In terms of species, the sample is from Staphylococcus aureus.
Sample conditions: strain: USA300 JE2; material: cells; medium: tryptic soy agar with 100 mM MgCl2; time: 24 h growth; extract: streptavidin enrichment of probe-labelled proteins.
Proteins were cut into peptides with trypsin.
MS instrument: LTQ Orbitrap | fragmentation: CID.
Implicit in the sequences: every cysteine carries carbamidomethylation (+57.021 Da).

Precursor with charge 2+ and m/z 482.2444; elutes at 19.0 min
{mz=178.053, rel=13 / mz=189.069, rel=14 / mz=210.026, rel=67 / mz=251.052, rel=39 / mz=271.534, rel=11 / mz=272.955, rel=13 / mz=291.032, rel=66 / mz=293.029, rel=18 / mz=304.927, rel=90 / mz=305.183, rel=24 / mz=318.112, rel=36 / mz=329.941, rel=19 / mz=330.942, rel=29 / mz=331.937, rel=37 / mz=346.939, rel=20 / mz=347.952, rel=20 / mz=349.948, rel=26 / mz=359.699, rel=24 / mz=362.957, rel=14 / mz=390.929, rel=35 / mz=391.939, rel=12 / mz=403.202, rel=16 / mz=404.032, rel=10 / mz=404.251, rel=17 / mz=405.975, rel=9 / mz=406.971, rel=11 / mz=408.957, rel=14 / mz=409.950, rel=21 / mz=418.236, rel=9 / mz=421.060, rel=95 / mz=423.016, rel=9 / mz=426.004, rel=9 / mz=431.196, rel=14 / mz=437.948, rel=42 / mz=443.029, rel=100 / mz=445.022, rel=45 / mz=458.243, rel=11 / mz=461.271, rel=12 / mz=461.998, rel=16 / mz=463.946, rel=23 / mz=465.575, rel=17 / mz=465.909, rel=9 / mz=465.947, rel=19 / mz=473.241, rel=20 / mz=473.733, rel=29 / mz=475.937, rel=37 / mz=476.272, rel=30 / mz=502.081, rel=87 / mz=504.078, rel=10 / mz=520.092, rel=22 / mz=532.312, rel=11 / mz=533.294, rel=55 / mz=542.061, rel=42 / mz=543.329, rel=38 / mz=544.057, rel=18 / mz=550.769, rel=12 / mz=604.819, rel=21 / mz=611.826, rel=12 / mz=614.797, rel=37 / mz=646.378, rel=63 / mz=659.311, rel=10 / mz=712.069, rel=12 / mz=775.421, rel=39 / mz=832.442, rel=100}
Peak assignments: 305.18 is y3, 404.25 is y4, 533.29 is y5, 646.38 is y6, 775.42 is y7, 832.44 is y8, 189.07 is b2, 318.11 is b3, 431.20 is b4, 659.31 is b6, 403.20 is a4, 473.24 is p-H2O^2+, 473.73 is p-NH3^2+
ID: MGEIEVTGK - confident, 99%
PTMs: none | Molecular formula: C40H70N10O15S | Precursor error: -0.0 ppm | Intensity explained: 23% | Bond coverage: 6 of 8 | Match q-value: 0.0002 | Peptide ends: one end was not made by the enzyme | Order not fixed by the main ion series: T7-K9